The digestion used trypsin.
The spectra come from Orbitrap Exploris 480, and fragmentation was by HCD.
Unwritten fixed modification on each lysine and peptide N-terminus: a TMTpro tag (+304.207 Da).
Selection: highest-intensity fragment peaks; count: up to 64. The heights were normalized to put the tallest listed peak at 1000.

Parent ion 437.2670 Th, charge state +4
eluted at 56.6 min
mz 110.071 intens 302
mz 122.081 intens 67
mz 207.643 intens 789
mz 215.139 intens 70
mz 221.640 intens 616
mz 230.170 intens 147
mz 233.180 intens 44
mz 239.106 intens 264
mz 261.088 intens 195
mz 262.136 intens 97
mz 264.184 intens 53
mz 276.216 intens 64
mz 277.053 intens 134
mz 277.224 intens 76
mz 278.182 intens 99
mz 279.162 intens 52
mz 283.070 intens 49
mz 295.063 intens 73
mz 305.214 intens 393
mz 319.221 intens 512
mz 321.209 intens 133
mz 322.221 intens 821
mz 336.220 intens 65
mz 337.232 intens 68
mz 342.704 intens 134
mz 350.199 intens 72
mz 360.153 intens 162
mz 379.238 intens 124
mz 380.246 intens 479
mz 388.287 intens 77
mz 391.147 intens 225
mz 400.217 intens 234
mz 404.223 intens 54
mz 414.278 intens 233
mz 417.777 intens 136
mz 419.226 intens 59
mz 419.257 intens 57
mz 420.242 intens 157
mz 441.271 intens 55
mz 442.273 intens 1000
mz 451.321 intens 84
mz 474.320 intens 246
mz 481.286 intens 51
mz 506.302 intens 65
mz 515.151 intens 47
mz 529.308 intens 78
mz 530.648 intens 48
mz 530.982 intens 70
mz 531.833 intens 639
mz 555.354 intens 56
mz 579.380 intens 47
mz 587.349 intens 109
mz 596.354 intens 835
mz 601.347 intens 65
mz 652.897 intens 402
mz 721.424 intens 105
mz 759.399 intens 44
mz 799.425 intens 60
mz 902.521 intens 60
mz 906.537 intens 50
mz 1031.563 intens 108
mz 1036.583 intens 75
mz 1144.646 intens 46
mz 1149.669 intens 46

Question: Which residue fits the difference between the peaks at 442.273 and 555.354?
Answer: Observed difference: 113.081. Matching residue: leucine or isoleucine (L/I). Residue mass: 113.084.

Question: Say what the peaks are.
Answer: [(451.321, "y1"), (579.380, "y2"), (417.777, "y4^2+"), (474.320, "y5^2+"), (531.833, "y6^2+"), (596.354, "y7^2+"), (652.897, "y8^2+"), (442.273, "b1"), (221.640, "b1^2+"), (555.354, "b2"), (278.182, "b2^2+"), (342.704, "b3^2+"), (799.425, "b4"), (400.217, "b4^2+"), (587.349, "y7-H2O^2+"), (1149.669, "b7-H2O"), (414.278, "a1"), (110.071, "imm(H)"), (305.214, "cleaved tag")]

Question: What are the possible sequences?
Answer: HLEDIVRQK, 0.99

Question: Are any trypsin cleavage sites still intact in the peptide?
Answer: After R7; 1 in total.

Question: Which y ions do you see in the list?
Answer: y1, y2, y4, y5, y6, y7 and y8.

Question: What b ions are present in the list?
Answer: b1, b2, b3 and b4.

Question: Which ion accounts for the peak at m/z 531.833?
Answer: Peak at m/z 531.833, assigned y6^2+: the last 6 residues (DIVRQK), charge 2+.